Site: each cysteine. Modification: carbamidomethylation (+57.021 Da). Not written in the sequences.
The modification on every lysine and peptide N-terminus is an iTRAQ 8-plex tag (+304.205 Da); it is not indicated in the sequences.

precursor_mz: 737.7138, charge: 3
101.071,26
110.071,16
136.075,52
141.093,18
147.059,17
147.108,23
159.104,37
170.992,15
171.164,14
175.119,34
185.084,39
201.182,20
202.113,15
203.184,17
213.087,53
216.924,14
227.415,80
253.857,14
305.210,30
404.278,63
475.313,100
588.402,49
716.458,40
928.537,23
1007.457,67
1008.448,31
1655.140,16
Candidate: VAIQPDIYPGNCWAFR
Estimated probability: 90%
Chemical formula: C95[13C]7H151N26[15N]O26S
Calculated monoisotopic mass: 2210.1249 Da
Mass error: -2.4 ppm
Matched intensity: 58%
Bond coverage: 7 of 15
Observed mass: 2210.120 Da
Residues the ladder does not order: P5-D6, I7-Y8, P9-F15
Peak labels: immonium Q (101.071) | immonium Y (136.075) | y(1) (175.119) | int PD (213.087) | intact tag (305.210) | b(1) (404.278) | b(2) (475.313) | b(3) (588.402) | b(4) (716.458) | b(6) (928.537) | y(8) (1007.457)

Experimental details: The sample is from Capra hircus. Conditions of this sample: strain: Anhui white goat; material: ovary; itraq mix: prepubertal and pubertal ovaries. The enzyme used for digestion was trypsin. Acquisition instrument: Q Exactive HF.